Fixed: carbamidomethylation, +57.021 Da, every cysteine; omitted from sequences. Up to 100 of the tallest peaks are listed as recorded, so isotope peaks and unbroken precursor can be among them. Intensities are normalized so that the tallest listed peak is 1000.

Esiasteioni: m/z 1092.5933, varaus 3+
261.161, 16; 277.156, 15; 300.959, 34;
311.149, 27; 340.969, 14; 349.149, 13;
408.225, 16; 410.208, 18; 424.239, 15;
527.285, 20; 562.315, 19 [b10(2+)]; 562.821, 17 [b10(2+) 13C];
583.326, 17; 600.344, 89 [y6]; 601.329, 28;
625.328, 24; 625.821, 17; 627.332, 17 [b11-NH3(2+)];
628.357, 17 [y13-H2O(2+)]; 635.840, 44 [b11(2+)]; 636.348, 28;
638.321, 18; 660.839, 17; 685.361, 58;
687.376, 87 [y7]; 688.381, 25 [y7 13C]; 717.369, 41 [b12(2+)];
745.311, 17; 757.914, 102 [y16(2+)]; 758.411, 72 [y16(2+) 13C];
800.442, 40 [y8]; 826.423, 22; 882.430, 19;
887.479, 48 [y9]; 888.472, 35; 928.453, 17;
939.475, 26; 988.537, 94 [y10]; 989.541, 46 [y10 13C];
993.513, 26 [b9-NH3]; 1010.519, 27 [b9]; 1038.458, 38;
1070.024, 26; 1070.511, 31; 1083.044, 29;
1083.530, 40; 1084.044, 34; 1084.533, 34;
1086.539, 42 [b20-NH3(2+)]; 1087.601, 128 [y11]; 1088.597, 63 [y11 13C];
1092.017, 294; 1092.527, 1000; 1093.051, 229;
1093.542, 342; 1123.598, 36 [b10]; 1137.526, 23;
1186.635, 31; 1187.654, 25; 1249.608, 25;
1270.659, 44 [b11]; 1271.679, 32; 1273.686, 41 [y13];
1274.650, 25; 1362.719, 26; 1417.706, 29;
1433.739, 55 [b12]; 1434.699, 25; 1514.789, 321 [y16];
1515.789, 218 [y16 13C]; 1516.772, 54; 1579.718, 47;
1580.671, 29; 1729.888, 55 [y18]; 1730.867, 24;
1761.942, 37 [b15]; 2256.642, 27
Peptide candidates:
#1 IAPTKNEQQLFYISQPGSSVVTSLSPGEAVK (prob. 0.90)
Molecular formula: C146H235N37O48
Calculated monoisotopic mass: 3274.7085 Da
Backbone bonds with an ion: 13 of 30
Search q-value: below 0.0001
From protein: Double-strand break repair protein MRE11 (MRE11, P49959)
Taxon: Homo sapiens
Stretches of unproven order: I1-Q9, S14-Q15, P16-S18, S19-V20, P26-K31

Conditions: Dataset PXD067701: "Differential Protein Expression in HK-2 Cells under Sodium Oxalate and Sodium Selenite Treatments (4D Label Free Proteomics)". The sample was obtained from Homo sapiens. The sample: strain: HK-2; material: cells. The proteins underwent trypsin digestion. Data were collected with HCD fragmentation on Q Exactive.